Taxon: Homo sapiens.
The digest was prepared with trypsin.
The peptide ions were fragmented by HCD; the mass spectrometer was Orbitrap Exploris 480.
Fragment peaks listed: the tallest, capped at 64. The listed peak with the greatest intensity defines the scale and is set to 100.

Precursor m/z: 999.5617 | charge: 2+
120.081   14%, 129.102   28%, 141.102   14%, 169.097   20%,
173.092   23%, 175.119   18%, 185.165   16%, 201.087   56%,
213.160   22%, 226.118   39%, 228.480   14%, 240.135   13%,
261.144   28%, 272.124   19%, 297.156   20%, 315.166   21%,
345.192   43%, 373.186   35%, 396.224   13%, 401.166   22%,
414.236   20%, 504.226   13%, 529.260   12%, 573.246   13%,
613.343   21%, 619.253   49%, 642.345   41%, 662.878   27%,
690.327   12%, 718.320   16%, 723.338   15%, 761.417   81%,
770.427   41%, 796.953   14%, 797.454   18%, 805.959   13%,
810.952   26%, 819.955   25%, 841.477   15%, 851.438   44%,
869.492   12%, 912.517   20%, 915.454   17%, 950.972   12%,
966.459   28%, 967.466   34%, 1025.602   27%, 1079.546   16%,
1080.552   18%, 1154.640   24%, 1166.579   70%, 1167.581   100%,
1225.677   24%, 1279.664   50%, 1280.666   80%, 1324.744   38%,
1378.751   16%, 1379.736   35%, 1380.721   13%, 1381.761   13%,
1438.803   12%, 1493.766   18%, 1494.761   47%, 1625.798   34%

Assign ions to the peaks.
261.144 [y2] | 201.087 [b2] | 272.124 [b3] | 401.166 [b4] | 529.260 [b5] | 642.345 [b6] | 841.477 [b8] | 912.517 [b9] | 1025.602 [b10] | 1154.640 [b11] | 1225.677 [b12] | 613.343 [b12++] | 1324.744 [b13] | 662.878 [b13++] | 1381.761 [b14] | 819.955 [b17++] | 869.492 [b18++] | 761.417 [b16-H2O++] | 810.952 [b17-H2O++] | 173.092 [a2] | 315.166 [VGGT internal]

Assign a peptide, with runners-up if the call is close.
AEAEKIKAALEAVGGTVVLE [almost certain]

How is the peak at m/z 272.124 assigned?
The signal at m/z 272.124 is annotated b3: the first 3 residues (AEA), charge 1+.